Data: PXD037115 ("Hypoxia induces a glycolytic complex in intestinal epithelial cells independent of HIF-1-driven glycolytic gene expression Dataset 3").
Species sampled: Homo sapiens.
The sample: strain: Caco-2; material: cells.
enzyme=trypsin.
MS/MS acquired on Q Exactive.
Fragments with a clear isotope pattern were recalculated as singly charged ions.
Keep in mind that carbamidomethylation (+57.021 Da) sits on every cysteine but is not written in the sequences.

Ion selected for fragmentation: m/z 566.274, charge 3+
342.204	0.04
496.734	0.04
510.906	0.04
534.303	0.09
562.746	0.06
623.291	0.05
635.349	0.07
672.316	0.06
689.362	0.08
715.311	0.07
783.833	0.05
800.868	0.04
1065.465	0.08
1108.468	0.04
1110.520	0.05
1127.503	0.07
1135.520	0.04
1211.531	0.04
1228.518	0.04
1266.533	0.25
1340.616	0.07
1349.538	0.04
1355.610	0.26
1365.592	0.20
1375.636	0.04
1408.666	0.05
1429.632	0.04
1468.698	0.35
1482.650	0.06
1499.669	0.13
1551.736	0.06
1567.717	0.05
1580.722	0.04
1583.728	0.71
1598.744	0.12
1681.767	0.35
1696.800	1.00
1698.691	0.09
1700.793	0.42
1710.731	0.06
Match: not identified